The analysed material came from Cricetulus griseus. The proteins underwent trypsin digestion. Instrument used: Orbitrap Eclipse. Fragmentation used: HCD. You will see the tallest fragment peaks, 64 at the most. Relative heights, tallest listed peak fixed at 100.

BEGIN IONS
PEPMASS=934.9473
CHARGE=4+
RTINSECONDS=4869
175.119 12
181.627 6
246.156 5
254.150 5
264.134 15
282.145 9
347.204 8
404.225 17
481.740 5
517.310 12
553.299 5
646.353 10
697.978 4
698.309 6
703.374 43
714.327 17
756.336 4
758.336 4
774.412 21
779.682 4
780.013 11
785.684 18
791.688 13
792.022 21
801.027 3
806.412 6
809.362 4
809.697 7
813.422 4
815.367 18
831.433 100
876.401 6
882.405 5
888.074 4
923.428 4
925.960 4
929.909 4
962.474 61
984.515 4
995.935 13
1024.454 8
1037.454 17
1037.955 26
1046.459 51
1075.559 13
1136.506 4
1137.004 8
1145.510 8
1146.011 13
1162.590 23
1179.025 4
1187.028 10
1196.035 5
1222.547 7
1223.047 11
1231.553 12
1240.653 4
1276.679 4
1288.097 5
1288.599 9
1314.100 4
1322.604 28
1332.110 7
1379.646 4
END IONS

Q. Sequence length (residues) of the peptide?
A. 35 residues in total.

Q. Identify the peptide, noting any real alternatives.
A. DMPTGHQLETYHTYTTNTPTTALSIMGAGELGTAR
ID confidence: firm
Close rivals: nothing close

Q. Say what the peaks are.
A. [(175.119, "y1"), (246.156, "y2"), (347.204, "y3"), (404.225, "y4"), (481.740, "y10++"), (517.310, "y5"), (646.353, "y6"), (697.978, "b18+++"), (698.309, "b18+++ 13C"), (703.374, "y7"), (756.336, "b13++"), (774.412, "y8"), (813.422, "y9-H2O"), (831.433, "y9"), (888.074, "b24+++"), (929.909, "b16-H2O++"), (962.474, "y10"), (995.935, "b17++"), (1037.454, "b18-H2O++"), (1037.955, "b18-NH3++"), (1046.459, "b18++"), (1075.559, "y11"), (1136.506, "b20-H2O++"), (1137.004, "b20-NH3++"), (1145.510, "b20++"), (1146.011, "b20++ 13C"), (1162.590, "y12"), (1187.028, "b21-H2O++"), (1196.035, "b21++"), (1222.547, "b22-H2O++"), (1223.047, "b22-NH3++"), (1231.553, "b22++"), (1288.097, "b23++"), (1288.599, "b23++ 13C"), (1322.604, "b24-H2O++"), (1379.646, "b25-NH3++")]